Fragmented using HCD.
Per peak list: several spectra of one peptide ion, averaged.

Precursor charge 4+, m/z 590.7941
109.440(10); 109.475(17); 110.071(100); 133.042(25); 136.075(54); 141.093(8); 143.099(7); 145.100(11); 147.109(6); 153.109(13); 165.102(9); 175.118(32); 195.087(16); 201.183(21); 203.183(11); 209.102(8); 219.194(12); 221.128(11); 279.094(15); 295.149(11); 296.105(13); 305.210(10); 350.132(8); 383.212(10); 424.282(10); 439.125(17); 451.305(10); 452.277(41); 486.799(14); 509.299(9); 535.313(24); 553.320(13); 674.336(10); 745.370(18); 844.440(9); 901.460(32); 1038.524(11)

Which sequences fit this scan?
(itraq8)-FTFC(cam)YDALHGVAGAYAHR
Certainty: confident, 99%

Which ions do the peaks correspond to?
175.118 = y1, 383.212 = y3, 674.336 = y6, 745.370 = y7, 844.440 = y8, 901.460 = y9, 1038.524 = y10, 452.277 = b1, 553.320 = b2, 295.149 = y2-NH3, 535.313 = b2-H2O, 424.282 = a1, 195.087 = internal-HG, 209.102 = internal-AH, 279.094 = internal-YD, 350.132 = internal-YDA, 439.125 = internal-C(cam)YD, 110.071 = H immonium, 133.042 = C(cam) immonium, 136.075 = Y immonium, 305.210 = whole tag